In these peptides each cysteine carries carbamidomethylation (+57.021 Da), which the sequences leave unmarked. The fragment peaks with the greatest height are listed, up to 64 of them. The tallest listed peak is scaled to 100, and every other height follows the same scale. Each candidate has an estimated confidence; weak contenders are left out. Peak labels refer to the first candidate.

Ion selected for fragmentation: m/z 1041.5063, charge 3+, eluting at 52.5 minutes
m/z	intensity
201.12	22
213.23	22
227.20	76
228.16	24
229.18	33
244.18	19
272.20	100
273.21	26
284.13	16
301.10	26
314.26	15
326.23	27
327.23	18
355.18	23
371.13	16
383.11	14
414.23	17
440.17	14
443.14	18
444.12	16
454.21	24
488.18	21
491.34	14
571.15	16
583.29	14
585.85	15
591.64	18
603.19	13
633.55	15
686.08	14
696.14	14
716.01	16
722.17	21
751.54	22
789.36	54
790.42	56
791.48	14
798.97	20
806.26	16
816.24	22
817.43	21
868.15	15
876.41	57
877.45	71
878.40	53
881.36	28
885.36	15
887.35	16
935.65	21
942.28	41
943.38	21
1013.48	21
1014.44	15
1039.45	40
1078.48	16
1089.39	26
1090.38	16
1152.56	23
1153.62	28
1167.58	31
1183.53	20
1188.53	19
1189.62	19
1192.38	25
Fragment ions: y4 = 454.21, y5 = 583.29, y6 = 696.14, y9 = 881.36, y11 = 1188.53, b4 = 443.14, b6++ = 301.10, b8 = 816.24, b11++ = 585.85, b13++ = 716.01, b14++ = 751.54, a9 = 885.36
Rank 1: KEGQTGTNPEQLFAAGYAACFGGALEHVAK (90%)
Mass error: +1.4 ppm
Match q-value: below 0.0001
Protein match: Organic hydroperoxide resistance protein OhrB (ohrB, P80242)
Protein's organism: Bacillus subtilis
Stretches of unproven order: K1-Q4, T5-G6, T7-N8, P9-Q11, L12-F13, A15-A19, C20-F21, G22-A24, H27-K30

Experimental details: Sample origin: Bacillus subtilis subsp. subtilis NCIB 3610 = ATCC 6051 = DSM 10. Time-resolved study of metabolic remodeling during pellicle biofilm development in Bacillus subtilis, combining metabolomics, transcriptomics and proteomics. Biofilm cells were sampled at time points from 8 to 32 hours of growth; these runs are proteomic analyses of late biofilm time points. Sample details: strain: NCIB 3610; material: pellicle biofilm cells; time: 28 h. The digest was prepared with trypsin. Fragmented using HCD. MS2 resolution: low (0.5 m/z tolerance).